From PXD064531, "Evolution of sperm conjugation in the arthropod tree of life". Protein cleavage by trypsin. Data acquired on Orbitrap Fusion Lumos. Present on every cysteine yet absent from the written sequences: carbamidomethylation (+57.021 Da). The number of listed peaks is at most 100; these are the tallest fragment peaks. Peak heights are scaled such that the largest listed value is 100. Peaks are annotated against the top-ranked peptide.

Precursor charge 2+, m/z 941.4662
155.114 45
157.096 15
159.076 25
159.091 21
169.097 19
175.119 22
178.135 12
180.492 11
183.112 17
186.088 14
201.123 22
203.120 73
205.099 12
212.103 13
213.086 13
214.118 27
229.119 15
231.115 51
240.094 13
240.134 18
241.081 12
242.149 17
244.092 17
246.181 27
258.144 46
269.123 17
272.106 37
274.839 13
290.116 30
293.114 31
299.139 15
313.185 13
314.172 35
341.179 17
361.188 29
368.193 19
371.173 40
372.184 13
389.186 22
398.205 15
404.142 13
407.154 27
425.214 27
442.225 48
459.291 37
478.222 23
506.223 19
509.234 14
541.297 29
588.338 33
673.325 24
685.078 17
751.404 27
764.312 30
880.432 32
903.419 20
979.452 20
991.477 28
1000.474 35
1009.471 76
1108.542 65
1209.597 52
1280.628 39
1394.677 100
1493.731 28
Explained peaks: 157.096 int. GV | 159.076 int. TG | 183.112 int. TV-H2O | 186.088 int. NA | 201.123 int. TV | 203.120 a2 | 214.118 int. VN | 229.119 int. VE | 231.115 b2 | 240.134 int. TGV-H2O | 244.092 int. EN | 246.181 y2 | 258.144 int. TGV | 272.106 int. MTG-H2O | 290.116 int. MTG | 293.114 int. EY | 313.185 int. NVV | 361.188 a4 | 371.173 b4-H2O | 372.184 int. TGVN | 389.186 b4 | 407.154 int. YEN | 442.225 int. ENVV | 459.291 y4 | 506.223 int. YENV | 588.338 y5 | 673.325 b7 | 751.404 y6 | 880.432 y7 | 991.477 y8-H2O | 1009.471 y8 | 1108.542 y9 | 1209.597 y10 | 1280.628 y11 | 1394.677 y12 | 1493.731 y13
Putative IDs:
  VMTGVNATVEEYENVVK (99%)
Precursor mass error: -0.6 ppm | Share of listed intensity explained: 68% | Cleavages seen: 12 of 16 | Order not fixed by the main ion series: V1-M2, T3-G4, N14-V15, V16-K17